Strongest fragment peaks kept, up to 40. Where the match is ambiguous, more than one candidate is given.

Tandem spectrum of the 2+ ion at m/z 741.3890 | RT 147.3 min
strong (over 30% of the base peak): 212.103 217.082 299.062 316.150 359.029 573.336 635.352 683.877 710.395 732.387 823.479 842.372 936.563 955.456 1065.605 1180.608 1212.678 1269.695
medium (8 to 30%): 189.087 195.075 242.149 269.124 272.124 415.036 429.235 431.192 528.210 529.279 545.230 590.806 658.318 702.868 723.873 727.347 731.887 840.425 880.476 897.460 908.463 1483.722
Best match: NPGFEIIHGLLDR as its M+1 isotope
Est. probability: 90%
Runners-up: none found
Modified residues: none | Molecular formula: C67H105N19O19 | Calculated monoisotopic mass: 1479.7834 Da | Bond coverage: 8 of 12 | Order taken from the database: G9-R13
Annotation: 573.34 is y5, 710.40 is y6, 823.48 is y7, 936.56 is y8, 1065.61 is y9, 1212.68 is y10, 1269.70 is y11, 635.35 is y11^2, 683.88 is y12^2, 212.10 is b2, 269.12 is b3, 545.23 is b5, 658.32 is b6, 908.46 is b8, 195.08 is b2-NH3, 528.21 is b5-NH3, 731.89 is parent-H2O^2, 732.39 is parent-NH3^2, 431.19 is int PGFE

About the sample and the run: The sample derives from Homo sapiens. The proteins had been digested by trypsin. MS2 fragmentation method: HCD.